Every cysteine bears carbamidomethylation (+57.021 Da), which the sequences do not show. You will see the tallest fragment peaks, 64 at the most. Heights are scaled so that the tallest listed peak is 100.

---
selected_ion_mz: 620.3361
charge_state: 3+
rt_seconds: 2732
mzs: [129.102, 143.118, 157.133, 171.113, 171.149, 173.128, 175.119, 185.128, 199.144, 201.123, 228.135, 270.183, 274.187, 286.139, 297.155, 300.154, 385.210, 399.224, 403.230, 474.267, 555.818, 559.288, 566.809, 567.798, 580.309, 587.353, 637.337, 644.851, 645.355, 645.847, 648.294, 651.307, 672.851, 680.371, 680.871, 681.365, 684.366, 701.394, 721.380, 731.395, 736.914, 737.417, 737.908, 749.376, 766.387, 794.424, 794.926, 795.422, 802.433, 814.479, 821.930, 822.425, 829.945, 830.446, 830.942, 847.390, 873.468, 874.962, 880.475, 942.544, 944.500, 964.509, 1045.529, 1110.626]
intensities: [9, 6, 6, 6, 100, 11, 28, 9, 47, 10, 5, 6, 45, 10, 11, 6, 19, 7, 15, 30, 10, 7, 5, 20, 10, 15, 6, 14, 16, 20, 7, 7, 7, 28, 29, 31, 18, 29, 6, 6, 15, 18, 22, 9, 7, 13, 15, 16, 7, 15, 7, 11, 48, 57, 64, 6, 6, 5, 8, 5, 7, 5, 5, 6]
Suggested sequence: no confident match
Measured neutral mass: 1857.986 Da

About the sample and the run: Conditions of this sample: method: data-dependent acquisition. The sample was digested using trypsin. Dissociation method: HCD.